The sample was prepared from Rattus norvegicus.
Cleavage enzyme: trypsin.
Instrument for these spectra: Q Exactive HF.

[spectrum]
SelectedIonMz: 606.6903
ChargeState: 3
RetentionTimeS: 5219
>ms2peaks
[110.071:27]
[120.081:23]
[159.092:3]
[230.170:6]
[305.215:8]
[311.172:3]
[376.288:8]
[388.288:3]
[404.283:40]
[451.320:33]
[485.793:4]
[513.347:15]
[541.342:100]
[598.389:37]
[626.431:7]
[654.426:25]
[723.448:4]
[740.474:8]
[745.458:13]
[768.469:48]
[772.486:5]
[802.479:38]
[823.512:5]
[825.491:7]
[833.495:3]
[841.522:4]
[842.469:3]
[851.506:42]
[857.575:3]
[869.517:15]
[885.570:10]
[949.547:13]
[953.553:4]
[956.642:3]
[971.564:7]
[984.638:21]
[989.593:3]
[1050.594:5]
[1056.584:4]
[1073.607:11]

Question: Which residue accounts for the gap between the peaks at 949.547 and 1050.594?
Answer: Delta = 101.047; match: threonine (T) (residue mass 101.048).

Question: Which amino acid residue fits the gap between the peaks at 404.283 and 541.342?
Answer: The separation is 137.059, consistent with histidine (H) at residue mass 137.059.

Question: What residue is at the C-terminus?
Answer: Lysine, written K.

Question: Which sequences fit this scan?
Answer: {"[TMTpro]-VHLNTFGFFK[TMTpro]": "99%"}

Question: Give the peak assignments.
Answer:
541.34  b2
768.47  b4
851.51  b5-H2O
404.28  b1
802.48  y4
598.39  y2
451.32  y1
110.07  immonium H
654.43  b3
120.08  immonium F
513.35  a2
869.52  b5
745.46  y3
949.55  y5
1073.61  b7
305.22  tag ion
740.47  a4
376.29  a1
626.43  a3
1050.59  y6
841.52  a5
1056.58  b7-NH3

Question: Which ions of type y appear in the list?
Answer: y1, y2, y3, y4, y5 and y6.

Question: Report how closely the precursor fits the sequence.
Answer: From the calculated m/z, 606.6901, an error of +0.3 ppm follows.

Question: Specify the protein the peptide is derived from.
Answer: Protein GPR107 (Gpr107, D3ZWZ9), residues 48 to 57.

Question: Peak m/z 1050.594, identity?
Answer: m/z 1050.594 is identified as y6, representing the last 6 residues (TFGFFK), charge 1+.